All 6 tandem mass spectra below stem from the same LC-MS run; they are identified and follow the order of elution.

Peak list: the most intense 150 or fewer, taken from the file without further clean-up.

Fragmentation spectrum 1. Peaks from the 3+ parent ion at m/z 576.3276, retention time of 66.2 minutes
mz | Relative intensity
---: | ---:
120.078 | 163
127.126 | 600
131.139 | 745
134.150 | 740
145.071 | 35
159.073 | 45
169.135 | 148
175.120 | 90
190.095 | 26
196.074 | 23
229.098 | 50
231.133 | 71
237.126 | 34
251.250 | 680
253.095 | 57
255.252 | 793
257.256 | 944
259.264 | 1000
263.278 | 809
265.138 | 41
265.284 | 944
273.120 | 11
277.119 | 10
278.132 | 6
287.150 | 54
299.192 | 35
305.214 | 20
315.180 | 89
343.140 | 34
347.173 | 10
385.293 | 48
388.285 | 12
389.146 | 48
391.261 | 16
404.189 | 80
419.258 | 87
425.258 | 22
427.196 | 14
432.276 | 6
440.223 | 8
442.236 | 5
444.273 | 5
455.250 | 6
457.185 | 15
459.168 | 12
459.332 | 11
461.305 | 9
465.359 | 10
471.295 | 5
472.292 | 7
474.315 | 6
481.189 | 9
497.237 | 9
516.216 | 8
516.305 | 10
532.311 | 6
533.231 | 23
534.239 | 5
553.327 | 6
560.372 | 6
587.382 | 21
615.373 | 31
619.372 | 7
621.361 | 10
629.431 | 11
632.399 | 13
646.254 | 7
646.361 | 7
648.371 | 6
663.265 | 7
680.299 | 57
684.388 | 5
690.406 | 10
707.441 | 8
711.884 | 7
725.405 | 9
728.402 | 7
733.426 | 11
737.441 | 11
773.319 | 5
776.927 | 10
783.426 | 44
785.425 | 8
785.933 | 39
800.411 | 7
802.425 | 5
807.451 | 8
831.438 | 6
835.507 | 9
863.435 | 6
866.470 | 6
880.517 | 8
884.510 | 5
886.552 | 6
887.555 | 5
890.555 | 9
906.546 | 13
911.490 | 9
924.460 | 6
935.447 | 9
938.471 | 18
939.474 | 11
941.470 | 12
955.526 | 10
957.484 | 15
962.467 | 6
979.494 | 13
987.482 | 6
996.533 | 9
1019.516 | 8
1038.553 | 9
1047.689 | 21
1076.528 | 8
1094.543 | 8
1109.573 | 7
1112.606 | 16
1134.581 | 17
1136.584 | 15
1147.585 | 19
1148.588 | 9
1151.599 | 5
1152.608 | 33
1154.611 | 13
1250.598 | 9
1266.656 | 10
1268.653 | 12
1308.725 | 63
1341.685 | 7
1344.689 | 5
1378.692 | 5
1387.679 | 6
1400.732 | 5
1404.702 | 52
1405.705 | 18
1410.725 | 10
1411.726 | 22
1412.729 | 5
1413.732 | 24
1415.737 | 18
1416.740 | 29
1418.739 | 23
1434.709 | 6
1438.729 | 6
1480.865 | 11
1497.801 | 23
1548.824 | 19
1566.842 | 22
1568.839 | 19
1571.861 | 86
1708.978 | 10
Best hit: (tmtpro)-NPVK(tmtpro)FEGGDR - fairly high, 90%
Intensity explained: 28%
Measured neutral mass: 1725.961 Da
Fragment matches:
- 175.120: y_1
- 347.173: y_3
- 404.189: y_4
- 533.231: y_5
- 680.299: y_6
- 1112.606: y_7
- 1308.725: y_9
- 419.258: b_1
- 516.305: b_2
- 615.373: b_3
- 1047.689: b_4
- 776.927: b_9^2+
- 273.120: y_2-17
- 663.265: y_6-17
- 646.361: y_9-17^2+
- 391.261: a_1
- 587.382: a_3
- 120.078: F immonium
- 305.214: intact tag
- 127.126: reporter ion
- 131.139: reporter ion
- 134.150: reporter ion
- 534.239: y_5 isotope

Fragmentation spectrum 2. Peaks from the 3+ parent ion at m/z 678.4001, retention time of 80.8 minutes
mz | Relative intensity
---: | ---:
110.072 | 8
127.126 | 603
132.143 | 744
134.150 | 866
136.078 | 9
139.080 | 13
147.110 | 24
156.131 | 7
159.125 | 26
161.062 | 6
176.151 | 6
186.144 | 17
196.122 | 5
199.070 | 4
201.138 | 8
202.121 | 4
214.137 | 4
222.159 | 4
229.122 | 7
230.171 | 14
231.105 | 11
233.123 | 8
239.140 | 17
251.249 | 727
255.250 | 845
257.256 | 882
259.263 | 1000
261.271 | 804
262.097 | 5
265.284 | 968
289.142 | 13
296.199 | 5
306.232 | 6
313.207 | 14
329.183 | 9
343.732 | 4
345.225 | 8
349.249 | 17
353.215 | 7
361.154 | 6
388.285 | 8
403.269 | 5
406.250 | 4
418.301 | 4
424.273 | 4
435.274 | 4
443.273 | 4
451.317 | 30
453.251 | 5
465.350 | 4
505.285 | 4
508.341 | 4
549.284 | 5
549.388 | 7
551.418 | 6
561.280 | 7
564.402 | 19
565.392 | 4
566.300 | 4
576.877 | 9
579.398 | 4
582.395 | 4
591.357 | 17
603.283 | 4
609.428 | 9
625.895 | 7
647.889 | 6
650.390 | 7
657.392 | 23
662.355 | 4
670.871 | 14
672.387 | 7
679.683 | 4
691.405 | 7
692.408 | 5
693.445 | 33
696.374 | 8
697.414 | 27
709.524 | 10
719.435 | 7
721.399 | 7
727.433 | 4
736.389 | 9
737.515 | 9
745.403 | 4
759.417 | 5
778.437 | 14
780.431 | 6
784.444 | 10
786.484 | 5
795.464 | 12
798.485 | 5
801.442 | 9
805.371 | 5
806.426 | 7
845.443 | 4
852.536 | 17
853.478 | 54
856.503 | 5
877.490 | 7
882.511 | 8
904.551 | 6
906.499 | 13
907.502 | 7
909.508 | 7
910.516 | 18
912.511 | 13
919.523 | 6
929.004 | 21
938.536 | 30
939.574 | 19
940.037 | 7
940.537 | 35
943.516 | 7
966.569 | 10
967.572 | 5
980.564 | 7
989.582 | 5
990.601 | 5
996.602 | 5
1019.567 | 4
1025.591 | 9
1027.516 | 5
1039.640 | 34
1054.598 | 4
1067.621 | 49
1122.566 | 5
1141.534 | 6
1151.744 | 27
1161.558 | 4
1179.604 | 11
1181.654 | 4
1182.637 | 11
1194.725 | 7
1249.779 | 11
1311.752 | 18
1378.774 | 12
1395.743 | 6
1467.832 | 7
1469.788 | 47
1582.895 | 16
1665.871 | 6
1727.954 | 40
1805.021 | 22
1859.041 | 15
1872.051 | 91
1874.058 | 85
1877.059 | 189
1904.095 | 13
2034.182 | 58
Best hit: (tmtpro)-K(tmtpro)DSQIC(cam)ELK(tmtpro) - fairly high, 90%
Intensity explained: 28%
Measured neutral mass: 2032.178 Da
Fragment matches:
- 451.317: y_1
- 564.402: y_2
- 693.445: y_3
- 853.478: y_4
- 966.569: y_5
- 1181.654: y_7
- 737.515: b_1
- 852.536: b_2
- 939.574: b_3
- 1067.621: b_4
- 670.871: b_6^2+
- 1469.788: b_7
- 1582.895: b_8
- 662.355: b_6-17^2+
- 709.524: a_1
- 1039.640: a_4
- 672.387: parent-18^3+
- 127.126: reporter ion
- 132.143: reporter ion
- 134.150: reporter ion
- 967.572: y_5 isotope

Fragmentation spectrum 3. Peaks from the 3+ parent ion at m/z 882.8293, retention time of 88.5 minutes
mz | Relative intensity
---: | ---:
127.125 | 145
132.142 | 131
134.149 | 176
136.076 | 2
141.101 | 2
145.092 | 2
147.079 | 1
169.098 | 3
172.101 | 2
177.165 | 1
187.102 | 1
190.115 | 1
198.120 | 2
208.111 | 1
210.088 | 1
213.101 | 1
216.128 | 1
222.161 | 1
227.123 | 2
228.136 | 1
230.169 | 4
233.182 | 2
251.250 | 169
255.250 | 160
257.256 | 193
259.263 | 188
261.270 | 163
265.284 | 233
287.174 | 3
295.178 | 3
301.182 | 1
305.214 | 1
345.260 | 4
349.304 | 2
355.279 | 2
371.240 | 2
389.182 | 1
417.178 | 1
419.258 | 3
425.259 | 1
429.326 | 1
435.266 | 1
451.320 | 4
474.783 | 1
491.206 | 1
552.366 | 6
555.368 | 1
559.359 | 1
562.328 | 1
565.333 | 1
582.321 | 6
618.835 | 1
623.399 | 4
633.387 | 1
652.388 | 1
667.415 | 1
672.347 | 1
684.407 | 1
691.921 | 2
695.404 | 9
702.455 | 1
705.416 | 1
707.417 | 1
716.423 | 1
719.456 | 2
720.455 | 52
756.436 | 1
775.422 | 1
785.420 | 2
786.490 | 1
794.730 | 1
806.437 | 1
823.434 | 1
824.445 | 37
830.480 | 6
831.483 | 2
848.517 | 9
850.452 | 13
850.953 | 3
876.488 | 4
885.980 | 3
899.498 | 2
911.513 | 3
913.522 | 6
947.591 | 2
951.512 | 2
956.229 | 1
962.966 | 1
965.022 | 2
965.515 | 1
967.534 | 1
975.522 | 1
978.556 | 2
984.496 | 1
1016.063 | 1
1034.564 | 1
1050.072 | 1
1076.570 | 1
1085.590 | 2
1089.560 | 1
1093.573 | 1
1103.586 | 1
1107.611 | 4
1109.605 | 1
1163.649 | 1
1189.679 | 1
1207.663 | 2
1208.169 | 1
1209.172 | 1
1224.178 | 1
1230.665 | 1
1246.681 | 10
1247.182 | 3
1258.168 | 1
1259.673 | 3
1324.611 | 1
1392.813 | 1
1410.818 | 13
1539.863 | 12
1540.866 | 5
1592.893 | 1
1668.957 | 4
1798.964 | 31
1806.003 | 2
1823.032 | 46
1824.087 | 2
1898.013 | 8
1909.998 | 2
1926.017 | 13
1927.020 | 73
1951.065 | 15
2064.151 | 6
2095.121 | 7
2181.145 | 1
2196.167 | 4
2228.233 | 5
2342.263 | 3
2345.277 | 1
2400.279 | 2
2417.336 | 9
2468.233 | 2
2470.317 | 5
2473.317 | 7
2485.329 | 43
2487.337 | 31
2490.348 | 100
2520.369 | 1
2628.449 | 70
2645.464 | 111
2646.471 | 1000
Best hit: (tmtpro)-NYLEPGK(tmtpro)EC(cam)VQPATK(tmtpro) - fairly high, 90%
Intensity explained: 52%
Measured neutral mass: 2645.466 Da
Fragment matches:
- 451.320: y_1
- 552.366: y_2
- 623.399: y_3
- 720.455: y_4
- 848.517: y_5
- 947.591: y_6
- 1107.611: y_7
- 618.835: y_8^2+
- 1668.957: y_9
- 1823.032: y_11
- 2228.233: y_14
- 419.258: b_1
- 582.321: b_2
- 695.404: b_3
- 824.445: b_4
- 1410.818: b_7
- 1539.863: b_8
- 850.452: b_9^2+
- 1798.964: b_10
- 1927.020: b_11
- 2095.121: b_13
- 2196.167: b_14
- 1806.003: y_11-17
- 967.534: y_12-18^2+
- 806.437: b_4-18
- 1392.813: b_7-18
- 1909.998: b_11-17
- 667.415: a_3
- 2646.471: parent
- 136.076: Y immonium
- 305.214: intact tag
- 127.125: reporter ion
- 132.142: reporter ion
- 134.149: reporter ion
- 850.953: b_9^2+ isotope
- 1540.866: b_8 isotope

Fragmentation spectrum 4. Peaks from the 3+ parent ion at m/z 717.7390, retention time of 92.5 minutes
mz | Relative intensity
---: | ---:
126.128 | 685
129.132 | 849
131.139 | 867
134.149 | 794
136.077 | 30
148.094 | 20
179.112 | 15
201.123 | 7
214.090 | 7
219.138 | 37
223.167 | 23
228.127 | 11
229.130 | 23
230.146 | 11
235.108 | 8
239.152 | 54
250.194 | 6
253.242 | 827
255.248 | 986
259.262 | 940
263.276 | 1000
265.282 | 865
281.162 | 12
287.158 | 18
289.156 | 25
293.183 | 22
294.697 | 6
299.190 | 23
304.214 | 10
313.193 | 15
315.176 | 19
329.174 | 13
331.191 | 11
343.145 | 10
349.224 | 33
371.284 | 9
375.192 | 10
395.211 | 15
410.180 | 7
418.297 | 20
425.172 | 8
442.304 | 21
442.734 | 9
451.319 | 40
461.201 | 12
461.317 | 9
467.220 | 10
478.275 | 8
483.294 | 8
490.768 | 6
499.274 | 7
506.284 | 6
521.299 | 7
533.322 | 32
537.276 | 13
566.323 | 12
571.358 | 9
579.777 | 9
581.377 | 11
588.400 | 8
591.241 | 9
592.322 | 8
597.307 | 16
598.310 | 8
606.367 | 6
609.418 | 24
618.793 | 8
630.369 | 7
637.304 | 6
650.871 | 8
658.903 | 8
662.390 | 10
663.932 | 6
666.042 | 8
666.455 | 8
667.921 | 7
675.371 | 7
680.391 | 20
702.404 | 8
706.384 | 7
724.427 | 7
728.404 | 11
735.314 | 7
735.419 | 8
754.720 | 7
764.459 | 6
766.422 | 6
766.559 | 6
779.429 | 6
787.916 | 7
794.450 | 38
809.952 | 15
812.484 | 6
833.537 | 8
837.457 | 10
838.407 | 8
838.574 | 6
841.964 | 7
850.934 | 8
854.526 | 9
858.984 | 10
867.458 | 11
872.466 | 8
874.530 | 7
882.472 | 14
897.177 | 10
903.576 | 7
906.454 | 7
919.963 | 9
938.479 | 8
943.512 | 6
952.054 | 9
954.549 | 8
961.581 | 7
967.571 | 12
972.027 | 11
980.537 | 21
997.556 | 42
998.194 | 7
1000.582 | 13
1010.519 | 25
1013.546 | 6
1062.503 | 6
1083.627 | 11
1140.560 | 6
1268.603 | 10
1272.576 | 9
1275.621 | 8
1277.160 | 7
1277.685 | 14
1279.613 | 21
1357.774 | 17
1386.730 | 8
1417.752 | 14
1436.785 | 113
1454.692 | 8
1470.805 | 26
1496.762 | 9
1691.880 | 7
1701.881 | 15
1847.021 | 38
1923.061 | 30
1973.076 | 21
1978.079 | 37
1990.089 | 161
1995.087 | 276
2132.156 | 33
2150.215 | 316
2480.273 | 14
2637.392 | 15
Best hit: (tmtpro)-LDFNTDEEK(tmtpro)K(tmtpro) - fairly high, 90%
Intensity explained: 33%
Protein's organism: Cricetulus griseus
Measured neutral mass: 2150.195 Da
Fragment matches:
- 451.319: y_1
- 571.358: y_4^2+
- 1357.774: y_6
- 809.952: y_8^2+
- 867.458: y_9^2+
- 418.297: b_1
- 533.322: b_2
- 680.391: b_3
- 794.450: b_4
- 1010.519: b_6
- 1268.603: b_8
- 850.934: b_9^2+
- 662.390: b_3-18
- 126.128: reporter ion
- 129.132: reporter ion
- 131.139: reporter ion
- 134.149: reporter ion

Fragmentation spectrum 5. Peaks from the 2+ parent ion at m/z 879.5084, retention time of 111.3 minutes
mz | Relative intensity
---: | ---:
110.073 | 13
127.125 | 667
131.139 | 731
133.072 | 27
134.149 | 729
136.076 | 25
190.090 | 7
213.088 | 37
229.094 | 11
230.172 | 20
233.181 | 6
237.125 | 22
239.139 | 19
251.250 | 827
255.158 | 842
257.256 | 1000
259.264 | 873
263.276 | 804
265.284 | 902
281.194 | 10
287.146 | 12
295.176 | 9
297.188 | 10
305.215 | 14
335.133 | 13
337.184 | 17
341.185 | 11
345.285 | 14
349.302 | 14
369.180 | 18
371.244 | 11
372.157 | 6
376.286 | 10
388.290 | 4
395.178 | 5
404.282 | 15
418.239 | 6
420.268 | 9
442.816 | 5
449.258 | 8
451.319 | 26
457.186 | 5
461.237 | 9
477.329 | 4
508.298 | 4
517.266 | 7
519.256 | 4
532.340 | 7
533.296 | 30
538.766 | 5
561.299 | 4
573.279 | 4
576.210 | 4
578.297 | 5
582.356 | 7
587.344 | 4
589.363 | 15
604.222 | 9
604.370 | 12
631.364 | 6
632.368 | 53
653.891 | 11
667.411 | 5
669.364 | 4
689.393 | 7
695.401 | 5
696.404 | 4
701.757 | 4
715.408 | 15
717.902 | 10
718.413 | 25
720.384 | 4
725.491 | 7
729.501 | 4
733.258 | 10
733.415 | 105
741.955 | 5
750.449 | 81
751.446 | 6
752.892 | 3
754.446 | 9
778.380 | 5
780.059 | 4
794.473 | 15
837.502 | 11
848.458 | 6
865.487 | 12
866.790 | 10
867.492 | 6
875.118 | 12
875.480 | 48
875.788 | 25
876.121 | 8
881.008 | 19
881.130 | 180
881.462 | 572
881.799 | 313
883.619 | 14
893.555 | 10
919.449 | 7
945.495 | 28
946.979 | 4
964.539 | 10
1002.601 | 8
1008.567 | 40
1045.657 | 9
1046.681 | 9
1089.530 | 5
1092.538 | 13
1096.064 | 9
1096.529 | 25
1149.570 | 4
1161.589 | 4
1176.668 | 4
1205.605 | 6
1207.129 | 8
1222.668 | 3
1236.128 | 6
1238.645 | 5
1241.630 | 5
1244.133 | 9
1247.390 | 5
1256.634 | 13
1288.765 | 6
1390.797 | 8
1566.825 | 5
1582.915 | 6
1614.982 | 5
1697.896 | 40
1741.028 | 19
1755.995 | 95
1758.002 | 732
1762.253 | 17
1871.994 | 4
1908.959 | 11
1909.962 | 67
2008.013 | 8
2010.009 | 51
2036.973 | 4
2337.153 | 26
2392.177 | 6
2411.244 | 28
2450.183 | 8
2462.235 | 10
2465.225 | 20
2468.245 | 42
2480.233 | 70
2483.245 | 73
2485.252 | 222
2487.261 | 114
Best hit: (tmtpro)-VQYVVDPAMK(tmtpro) - fairly high, 90%
Intensity explained: 27%
Measured neutral mass: 1757.002 Da
Fragment matches:
- 451.319: y_1
- 582.356: y_2
- 750.449: y_4
- 964.539: y_6
- 404.282: b_1
- 532.340: b_2
- 695.401: b_3
- 794.473: b_4
- 1008.567: b_6
- 669.364: y_9-17^2+
- 376.286: a_1
- 667.411: a_3
- 1758.002: parent
- 136.076: Y immonium
- 305.215: intact tag
- 127.125: reporter ion
- 131.139: reporter ion
- 134.149: reporter ion
- 696.404: b_3 isotope
- 751.446: y_4 isotope

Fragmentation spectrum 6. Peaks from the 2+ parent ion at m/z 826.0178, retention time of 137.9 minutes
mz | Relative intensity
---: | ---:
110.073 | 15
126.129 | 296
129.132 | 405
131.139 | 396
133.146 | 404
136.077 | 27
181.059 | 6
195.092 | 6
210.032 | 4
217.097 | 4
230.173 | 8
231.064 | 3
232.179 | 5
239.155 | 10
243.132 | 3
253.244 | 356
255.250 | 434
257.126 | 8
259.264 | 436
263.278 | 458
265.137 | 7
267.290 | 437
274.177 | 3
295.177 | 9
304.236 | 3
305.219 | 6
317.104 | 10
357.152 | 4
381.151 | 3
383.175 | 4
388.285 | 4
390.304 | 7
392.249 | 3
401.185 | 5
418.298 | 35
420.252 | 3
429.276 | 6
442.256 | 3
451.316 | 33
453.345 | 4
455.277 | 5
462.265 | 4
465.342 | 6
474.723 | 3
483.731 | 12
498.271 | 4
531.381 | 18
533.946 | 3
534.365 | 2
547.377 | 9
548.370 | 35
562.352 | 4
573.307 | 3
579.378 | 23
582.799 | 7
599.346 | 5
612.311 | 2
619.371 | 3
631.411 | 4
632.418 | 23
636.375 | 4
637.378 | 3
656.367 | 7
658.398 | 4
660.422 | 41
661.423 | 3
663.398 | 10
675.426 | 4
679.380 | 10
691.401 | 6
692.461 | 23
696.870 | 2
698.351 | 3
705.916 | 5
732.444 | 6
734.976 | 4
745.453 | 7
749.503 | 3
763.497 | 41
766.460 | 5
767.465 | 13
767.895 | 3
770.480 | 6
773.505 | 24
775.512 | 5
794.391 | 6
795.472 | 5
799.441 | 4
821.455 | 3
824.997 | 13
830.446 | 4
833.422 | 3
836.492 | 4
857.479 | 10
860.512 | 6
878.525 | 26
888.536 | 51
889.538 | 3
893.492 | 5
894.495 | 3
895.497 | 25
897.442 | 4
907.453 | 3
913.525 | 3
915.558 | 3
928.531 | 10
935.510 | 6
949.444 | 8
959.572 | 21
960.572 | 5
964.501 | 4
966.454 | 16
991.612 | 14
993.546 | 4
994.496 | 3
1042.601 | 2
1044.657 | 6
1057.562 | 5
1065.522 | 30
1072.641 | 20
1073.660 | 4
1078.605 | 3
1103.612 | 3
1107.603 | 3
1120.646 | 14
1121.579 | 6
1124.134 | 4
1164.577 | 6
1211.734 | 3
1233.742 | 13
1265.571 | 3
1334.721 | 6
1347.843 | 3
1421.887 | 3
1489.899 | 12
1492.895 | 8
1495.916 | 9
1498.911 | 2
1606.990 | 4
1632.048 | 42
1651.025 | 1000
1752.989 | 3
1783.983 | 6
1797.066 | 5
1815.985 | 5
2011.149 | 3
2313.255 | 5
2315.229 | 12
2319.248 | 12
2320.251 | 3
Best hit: (tmtpro)-LLELDALQK(tmtpro) - fairly high, 90%
Intensity explained: 50%
Measured neutral mass: 1650.021 Da
Fragment matches:
- 451.316: y_1
- 579.378: y_2
- 692.461: y_3
- 763.497: y_4
- 878.525: y_5
- 991.612: y_6
- 1120.646: y_7
- 1233.742: y_8
- 418.298: b_1
- 531.381: b_2
- 660.422: b_3
- 773.505: b_4
- 888.536: b_5
- 959.572: b_6
- 1072.641: b_7
- 562.352: y_2-17
- 675.426: y_3-17
- 860.512: y_5-18
- 1103.612: y_7-17
- 390.304: a_1
- 1044.657: a_7
- 1651.025: parent
- 126.129: reporter ion
- 129.132: reporter ion
- 131.139: reporter ion
- 133.146: reporter ion
- 661.423: b_3 isotope
- 889.538: b_5 isotope
- 960.572: b_6 isotope
Another precursor seems to contribute: (tmtpro)-C(cam)VDDTAVVLGVLAGHDPK(tmtpro), charge 3, m/z 825.46; its peaks: y_2 548.370, y_3 663.398, y_5 857.479, b_6 966.454, b_7 1065.522

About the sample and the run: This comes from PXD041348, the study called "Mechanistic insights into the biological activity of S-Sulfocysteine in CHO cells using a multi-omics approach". Sampled organism(s): Cricetulus griseus. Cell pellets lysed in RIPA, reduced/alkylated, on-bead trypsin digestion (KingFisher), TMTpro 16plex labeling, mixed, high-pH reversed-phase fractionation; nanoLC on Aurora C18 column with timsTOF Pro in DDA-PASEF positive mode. The sample: run type: fraction series; strain: CHO-K1 GS; material: cells; extract: tryptic peptides, high pH reversed-phase fraction; fraction: fraction 3. Proteins were proteolysed with trypsin. For these measurements the instrument was timsTOF Pro.